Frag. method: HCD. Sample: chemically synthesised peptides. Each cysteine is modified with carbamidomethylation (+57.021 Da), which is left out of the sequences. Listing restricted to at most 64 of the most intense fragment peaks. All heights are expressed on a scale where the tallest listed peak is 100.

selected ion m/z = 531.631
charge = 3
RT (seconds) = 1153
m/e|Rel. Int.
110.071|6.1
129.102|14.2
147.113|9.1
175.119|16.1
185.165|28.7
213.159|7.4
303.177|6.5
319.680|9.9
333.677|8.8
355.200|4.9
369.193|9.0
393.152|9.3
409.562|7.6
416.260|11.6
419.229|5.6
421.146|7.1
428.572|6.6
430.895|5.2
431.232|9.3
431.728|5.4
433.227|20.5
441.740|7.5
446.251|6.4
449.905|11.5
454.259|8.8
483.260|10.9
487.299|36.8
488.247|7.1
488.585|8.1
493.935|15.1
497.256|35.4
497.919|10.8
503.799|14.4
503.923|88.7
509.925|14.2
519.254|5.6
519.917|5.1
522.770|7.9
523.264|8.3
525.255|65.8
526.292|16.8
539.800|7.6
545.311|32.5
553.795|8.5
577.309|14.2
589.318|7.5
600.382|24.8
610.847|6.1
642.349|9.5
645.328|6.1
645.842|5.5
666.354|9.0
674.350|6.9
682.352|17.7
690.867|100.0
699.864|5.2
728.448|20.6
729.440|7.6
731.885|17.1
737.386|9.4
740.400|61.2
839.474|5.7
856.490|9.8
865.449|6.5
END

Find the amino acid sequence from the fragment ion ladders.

Converting the precursor at m/z 531.631 (3+) to neutral mass gives 1591.871 Da.

The y-ion series, read from the C-terminus, with a start of 19.018 (water plus a proton):
y1 175.119: +156.101 = R
y2 303.177: +128.058 = Q
y3 416.260: +113.083 = L/I
y4 487.299: +71.039 = A
y5 600.382: +113.083 = L/I
y6 728.448: +128.066 = Q
y7 856.490: +128.042 = Q
Subtract the last y ion from the whole peptide (MH+): 736.39 = an unread stretch

b-ion series, N-terminus onward, starting at 1.007 (a proton):
b2 213.159: +212.152 = a gap that fits L/I + V (order open)
b(n) 666.354: +453.195 = an unread stretch
b(n) 737.386: +71.032 = A
b(n) 865.449: +128.063 = Q

From these steps alone: [212.152 Da][453.195 Da]AQQLALQR. Mass does not tell L from I, so L stands for either.

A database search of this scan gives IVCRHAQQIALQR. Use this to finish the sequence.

212.152: IV, 212.152 by calculation
453.195: C[Carbamidomethyl]RH, 453.191 by calculation
Its calculated mass is 1591.873 Da, and the precursor gives 1591.871.

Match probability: 99%
Fragment assignments:
110.07  Imm-H
175.12  y1
185.17  a2
213.16  b2
303.18  y2
333.68  b5^2
369.19  b6^2
416.26  y3
433.23  b7^2
487.30  y4
488.25  b8-H2O^2
493.94  y12^3
497.26  b8^2
553.80  b9^2
589.32  b10^2
600.38  y5
610.85  y10^2
666.35  b5
682.35  y11-NH3^2
690.87  y11^2
728.45  y6
731.89  y12-NH3^2
737.39  b6
740.40  y12^2
839.47  y7-NH3
856.49  y7
865.45  b7